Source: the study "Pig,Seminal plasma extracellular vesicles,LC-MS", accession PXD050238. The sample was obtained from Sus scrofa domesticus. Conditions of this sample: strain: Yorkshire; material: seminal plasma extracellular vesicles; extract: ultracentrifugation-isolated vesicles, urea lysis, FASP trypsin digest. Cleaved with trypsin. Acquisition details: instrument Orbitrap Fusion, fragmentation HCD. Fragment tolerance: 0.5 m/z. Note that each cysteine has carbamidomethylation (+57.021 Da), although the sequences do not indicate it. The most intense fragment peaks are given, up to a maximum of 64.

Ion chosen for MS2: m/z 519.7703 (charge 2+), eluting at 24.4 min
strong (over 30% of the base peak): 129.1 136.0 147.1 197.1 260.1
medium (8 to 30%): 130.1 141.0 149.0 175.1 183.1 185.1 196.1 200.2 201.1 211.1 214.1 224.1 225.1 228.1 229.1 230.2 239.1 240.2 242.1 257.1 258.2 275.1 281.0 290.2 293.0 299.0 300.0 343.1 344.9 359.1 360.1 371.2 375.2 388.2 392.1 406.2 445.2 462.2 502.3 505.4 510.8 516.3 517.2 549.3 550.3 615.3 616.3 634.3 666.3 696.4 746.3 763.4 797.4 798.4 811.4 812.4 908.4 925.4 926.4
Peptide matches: {"QLYEVMQK": "almost certain, 99%"}
Mods: none
Calculated monoisotopic mass: 1037.5216 Da
Precursor error: +4.3 ppm
Source protein: Glycerol kinase 5 (GK5, A0A0B8RSW6)
Location: 423-430
Protein's organism: Sus scrofa
Peak identities: y1 at 147.1; y2 at 275.1; y3 at 406.2; y4 at 505.4; y5 at 634.3; y6 at 797.4; b2 at 242.1; y1-H2O at 129.1; y2-NH3 at 258.2; b2-H2O at 224.1; b4-H2O at 516.3; b5-H2O at 615.3; b6-H2O at 746.3; a2 at 214.1; b3-NH3 or y3-H2O at 388.2; b5-NH3 or y5-H2O at 616.3; precursor-H2O++ at 510.8; Y immonium at 136.0; y6 13C at 798.4